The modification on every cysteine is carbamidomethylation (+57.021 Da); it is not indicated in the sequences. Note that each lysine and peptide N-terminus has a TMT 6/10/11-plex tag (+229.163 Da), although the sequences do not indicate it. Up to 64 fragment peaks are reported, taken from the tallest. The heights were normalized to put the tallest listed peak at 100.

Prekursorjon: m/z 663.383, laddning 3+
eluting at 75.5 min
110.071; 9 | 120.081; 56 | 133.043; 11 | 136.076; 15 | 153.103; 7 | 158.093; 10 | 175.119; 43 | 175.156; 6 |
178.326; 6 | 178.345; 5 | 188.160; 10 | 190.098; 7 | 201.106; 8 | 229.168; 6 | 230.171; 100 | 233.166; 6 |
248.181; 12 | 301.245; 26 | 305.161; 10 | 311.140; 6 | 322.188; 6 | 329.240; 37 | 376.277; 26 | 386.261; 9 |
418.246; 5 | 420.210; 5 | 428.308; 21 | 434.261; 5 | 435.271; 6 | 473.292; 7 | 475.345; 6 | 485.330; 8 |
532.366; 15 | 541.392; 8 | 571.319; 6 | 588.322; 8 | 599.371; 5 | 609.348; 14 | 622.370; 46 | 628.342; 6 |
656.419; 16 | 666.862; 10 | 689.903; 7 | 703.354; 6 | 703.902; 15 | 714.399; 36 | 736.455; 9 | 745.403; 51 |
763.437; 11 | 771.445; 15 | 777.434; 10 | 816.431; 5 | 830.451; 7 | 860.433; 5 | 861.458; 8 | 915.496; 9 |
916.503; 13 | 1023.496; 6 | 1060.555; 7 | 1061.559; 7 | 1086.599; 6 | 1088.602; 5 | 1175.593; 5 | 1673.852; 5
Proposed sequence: VVLDDKDYFLFR
Est. probability: 99%
Lower-ranked matches: nothing close
Modified residues: only the fixed ones
Monoisotopic mass: 1987.1184 Da
Share of listed intensity explained: 63%
Species: Homo sapiens
Observed mass: 1987.127 Da
Annotation: 120.08 [immonium F]; 136.08 [immonium Y]; 158.09 [y1-NH3+]; 175.12 [y1+]; 230.17 [cleaved tag]; 301.25 [a1+]; 305.16 [y2-NH3+]; 311.14 [internal YF]; 322.19 [y2+]; 329.24 [b1+]; 418.25 [y3-NH3+]; 428.31 [b2+]; 435.27 [y3+]; 473.29 [internal DK]; 541.39 [b3+]; 588.32 [internal DDK]; 609.35 [y7++]; 622.37 [b7++]; 656.42 [b4+]; 666.86 [y8++]; 703.90 [b8++]; 745.40 [y5+]; 771.45 [b5+]; 777.43 [b9++]; 830.45 [y11++]; 860.43 [y6+]
Likely co-fragmented peptide: VGVNDFCPMGFGVK (3+), giving 376.28 [y1+]; 386.26 [b2+]; 475.35 [y2+]; 485.33 [b3+]; 532.37 [y3+]; 599.37 [b4+]; 714.40 [b5+]; 736.46 [y5+]

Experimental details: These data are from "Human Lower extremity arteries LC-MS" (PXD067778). The sample material stems from Homo sapiens. Digestion of the proteins employed trypsin. These are HCD spectra acquired on TripleTOF 5600.